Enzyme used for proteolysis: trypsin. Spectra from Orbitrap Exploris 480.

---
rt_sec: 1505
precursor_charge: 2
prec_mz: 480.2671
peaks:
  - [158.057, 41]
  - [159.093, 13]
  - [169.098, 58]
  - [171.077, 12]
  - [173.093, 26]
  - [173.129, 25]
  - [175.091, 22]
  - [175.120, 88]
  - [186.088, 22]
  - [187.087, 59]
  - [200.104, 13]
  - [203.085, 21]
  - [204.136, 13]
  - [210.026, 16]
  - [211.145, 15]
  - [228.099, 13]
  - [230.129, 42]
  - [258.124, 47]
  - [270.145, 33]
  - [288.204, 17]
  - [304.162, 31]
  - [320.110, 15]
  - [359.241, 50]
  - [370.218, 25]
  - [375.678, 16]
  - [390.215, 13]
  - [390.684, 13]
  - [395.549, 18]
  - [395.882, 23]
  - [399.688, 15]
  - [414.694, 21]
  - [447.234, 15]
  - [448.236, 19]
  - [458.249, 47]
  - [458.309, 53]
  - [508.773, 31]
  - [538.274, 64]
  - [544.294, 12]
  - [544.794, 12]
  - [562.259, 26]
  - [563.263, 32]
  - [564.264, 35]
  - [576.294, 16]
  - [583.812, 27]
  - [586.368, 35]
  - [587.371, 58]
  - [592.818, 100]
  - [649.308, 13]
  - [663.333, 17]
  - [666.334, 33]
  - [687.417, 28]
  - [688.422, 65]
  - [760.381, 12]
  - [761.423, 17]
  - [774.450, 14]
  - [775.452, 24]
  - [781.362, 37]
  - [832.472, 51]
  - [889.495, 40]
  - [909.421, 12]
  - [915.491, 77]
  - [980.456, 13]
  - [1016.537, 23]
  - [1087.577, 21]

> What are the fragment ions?
y1 +R 175.12
y2 +L 288.20
y3 +A 359.24
y4 +V 458.31
y5 +Q 586.37
y6 +T 687.42
y7 +S 774.45
b3 +AGG 186.09

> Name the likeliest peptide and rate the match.
AGGSTQVALR
Estimated confidence: almost certain
Probably mixed in: AWMAAQDQPHER/3 at m/z 480.55, with b2 258.12, y2 304.16, y4 538.27, y5 666.33, y6 781.36, y7 909.42, y8 980.46